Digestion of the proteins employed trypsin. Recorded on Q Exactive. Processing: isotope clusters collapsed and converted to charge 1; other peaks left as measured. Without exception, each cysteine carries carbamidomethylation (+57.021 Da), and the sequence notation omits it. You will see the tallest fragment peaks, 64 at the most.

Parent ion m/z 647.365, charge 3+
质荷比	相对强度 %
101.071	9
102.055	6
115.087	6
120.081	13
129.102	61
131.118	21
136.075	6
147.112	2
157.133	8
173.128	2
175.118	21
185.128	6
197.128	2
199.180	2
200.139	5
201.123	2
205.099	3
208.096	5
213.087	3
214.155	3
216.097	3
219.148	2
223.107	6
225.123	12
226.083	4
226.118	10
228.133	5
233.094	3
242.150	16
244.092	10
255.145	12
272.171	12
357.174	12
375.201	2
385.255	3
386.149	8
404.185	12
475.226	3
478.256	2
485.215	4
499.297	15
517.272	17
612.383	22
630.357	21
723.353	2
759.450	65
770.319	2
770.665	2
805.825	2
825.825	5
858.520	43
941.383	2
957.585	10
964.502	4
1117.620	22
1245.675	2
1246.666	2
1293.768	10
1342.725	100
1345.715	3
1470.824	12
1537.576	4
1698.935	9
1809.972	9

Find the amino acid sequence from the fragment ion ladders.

Converting the precursor at m/z 647.365 (3+) to neutral mass gives 1939.073 Da.

y fragments, read from the C-terminus, starting with one water and one proton (19.018):
y1 175.118: +156.100 = R
y2 272.171: +97.053 = P
y3 385.255: +113.084 = L/I
y4 499.297: +114.042 = N
y5 612.383: +113.086 = L/I
y6 759.450: +147.067 = F
y7 858.520: +99.070 = V
y8 957.585: +99.065 = V
y9 1117.620: +160.035 = C(+57.02)
y10 1245.675: +128.055 = Q
y11 1342.725: +97.050 = P
y12 1470.824: +128.099 = K
y14 1698.935: +228.111 = a mass that would fit D + L/I, or E + V, or M + P
Last y ion to MH+: 241.15 = a mass that would fit L/I + Q

b series read N-terminus first; origin at a proton (1.007):
b2 242.150: +241.143 = a mass that would fit L/I + Q
b3 357.174: +115.024 = D

b 357.174 plus y 1470.824 differs from the neutral mass plus two protons by 113.09 = L/I

That gives [241.143]DLKPQCVVFLNLPR; these steps do not settle the rest. Each L may be isoleucine.

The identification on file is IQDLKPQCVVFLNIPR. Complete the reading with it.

IQ weighs 241.143, for the gap of 241.143.
The peptide's calculated mass is 1939.071 Da.

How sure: 0.99
Annotation: y1 175.118 | y2 272.171 | y3 385.255 | y4 499.297 | y5 612.383 | y6 759.450 | y7 858.520 | y8 957.585 | y9 1117.620 | y10 1245.675 | y11 1342.725 | y12 1470.824 | y14 1698.935 | b2 242.150 | b3 357.174 | y2-NH3 255.145 | y15-NH3 1809.972 | b2-NH3 225.123 | a2 214.155 | int(LN-CO) 200.139 | int(QD-CO) 216.097 | int(PQ) 226.118 | int(LN) 228.133 | int(QD) 244.092 | int(FLN) 375.201 | int(PQC) 386.149 | int(PQCV) 485.215 | imm Q 101.071 | imm F 120.081